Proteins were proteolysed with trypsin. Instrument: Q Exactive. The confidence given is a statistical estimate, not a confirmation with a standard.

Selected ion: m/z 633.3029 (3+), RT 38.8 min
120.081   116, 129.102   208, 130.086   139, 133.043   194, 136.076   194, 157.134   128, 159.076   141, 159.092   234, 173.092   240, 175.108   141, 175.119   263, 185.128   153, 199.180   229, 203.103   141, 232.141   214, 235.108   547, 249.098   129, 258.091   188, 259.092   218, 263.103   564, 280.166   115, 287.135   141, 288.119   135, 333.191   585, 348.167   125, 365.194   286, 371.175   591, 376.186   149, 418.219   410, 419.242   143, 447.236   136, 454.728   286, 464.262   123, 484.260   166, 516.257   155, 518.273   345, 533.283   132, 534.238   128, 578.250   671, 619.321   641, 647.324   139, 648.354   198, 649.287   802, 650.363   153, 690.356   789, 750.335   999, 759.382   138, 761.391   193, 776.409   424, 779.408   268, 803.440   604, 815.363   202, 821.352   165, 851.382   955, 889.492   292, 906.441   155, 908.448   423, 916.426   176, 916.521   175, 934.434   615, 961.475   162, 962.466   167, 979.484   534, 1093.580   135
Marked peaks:
| m/z | ion |
|---|---|
| 175.119 | y1 |
| 232.141 | y2 |
| 418.219 | y3 |
| 578.250 | y4 |
| 649.287 | y5 |
| 750.335 | y6 |
| 851.382 | y7 |
| 371.175 | b3 |
| 484.260 | b4 |
| 647.324 | b5 |
| 934.434 | b8 |
| 916.426 | b8-H2O |
| 906.441 | a8 |
| 288.119 | int TGE |
| 534.238 | int PC(cam)LY |
| 133.043 | immonium C(cam) |
| 136.076 | immonium Y |
| 159.092 | immonium W |
Proposed sequence: LPC(cam)LYTGEITTAC(cam)WGR
Posterior probability: 0.99
Mods: carbamidomethylation on C3 and carbamidomethylation on C13
Mass error: +0.3 ppm
Bond coverage: 11 of 15
Stretches of unproven order: L1-C3, T6-E8
Looks chimeric with: QHVVSVEEALLATGQWK (3+, m/z 632.34): y2 333.191, b3 365.194, b4 464.262, y4 518.273, y5 619.321, b6 650.363, y6 690.356, b7 779.408, y7 803.440, b8 908.448, y8 916.521, b9 979.484